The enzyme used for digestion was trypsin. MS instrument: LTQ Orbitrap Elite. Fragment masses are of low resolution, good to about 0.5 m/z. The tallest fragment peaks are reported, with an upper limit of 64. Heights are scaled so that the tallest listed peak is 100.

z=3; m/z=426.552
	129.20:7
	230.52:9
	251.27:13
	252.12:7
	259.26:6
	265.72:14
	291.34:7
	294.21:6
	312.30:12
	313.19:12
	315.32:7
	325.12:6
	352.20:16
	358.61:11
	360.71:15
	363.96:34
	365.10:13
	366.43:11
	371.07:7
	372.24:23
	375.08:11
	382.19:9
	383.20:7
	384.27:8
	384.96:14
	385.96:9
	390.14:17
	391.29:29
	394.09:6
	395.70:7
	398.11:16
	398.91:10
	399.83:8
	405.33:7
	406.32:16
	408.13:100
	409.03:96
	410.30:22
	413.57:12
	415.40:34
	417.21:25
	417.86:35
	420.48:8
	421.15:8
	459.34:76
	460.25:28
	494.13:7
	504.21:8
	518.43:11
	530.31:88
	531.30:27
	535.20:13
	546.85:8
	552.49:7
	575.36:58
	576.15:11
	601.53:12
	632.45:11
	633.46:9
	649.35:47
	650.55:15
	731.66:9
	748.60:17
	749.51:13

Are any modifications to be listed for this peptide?
Negative.

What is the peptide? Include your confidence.
KGAYDNVAFHR
Confidence in the match: 0.99

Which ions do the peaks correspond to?
312.30 y2+, 459.34 y3+, 530.31 y4+, 265.72 y4++, 315.32 y5++, 372.24 y6++, 546.85 y9++, 575.36 y10++, 129.20 b3++, 535.20 b5+, 649.35 b6+, 325.12 b6++, 748.60 b7+, 375.08 b7++, 410.30 b8++, 552.49 b10++, 294.21 y2-H2O+, 259.26 b5-H2O++, 460.25 y3+ 13C, 531.30 y4+ 13C, 650.55 b6+ 13C

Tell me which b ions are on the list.
b3, b5, b6, b7, b8 and b10.

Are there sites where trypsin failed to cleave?
Uncut after K1; total 1.

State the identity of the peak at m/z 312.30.
That's y2+ at m/z 312.30, in other words the last 2 residues (HR), charge 1+.